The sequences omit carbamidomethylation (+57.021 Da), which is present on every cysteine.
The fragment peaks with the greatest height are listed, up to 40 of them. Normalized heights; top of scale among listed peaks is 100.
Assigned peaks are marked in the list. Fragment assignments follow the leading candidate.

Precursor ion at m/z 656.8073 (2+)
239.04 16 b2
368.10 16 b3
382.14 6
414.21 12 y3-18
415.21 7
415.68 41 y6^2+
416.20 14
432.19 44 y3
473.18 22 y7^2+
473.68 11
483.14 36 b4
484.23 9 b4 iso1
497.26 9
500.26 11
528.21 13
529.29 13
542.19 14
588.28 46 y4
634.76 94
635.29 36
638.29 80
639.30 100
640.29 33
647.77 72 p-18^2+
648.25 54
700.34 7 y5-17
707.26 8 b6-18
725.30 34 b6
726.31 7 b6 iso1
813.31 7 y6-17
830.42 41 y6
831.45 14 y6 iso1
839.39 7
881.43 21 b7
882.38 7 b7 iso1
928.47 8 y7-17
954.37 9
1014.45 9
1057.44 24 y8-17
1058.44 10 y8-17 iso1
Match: THEDLERPCR - very strong
PTMs: only the fixed ones | Precursor mass error: +0.8 ppm | Bonds covered: 5 of 9 | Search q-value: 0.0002 | Species: Acidithiobacillus caldus

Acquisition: The biological source of the sample is Acidithiobacillus caldus. Recorded for this sample: material: planktonic cells. Proteolytic enzyme: trypsin. Instrument of acquisition: LTQ Orbitrap Elite. Fragments were measured at unit resolution, so match them within 0.5 m/z.